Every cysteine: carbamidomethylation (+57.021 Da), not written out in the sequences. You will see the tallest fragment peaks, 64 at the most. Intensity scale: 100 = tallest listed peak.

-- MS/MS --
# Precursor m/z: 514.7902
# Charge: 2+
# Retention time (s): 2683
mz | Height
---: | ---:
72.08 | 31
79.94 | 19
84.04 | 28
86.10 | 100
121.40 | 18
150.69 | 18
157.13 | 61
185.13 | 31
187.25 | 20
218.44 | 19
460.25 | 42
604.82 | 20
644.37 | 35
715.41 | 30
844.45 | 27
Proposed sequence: ALEAAIDAVR - 90%
Formula: C44H77N13O15
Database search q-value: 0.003
Protein: Chaperone protein ClpB (clpB, A0A0D6I4R6)
Position in protein: 134-143
Precursor neutral mass: 1027.566 Da
Order taken from the database: A1-L2, A5-I6, D7-R10
Fragment annotation: 72.08 is V immonium | 84.04 is E-18 immonium | 86.10 is L/I immonium | 157.13 is a2 | 185.13 is b2 | 460.25 is y4 | 644.37 is y6 | 715.41 is y7 | 844.45 is y8

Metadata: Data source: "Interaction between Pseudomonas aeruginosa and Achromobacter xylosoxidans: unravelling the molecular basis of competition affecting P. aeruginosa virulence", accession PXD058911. Species listed for the study: Pseudomonas aeruginosa and Achromobacter xylosoxidans. The enzyme used for digestion was trypsin. The mass spectrometer was Q Exactive HF.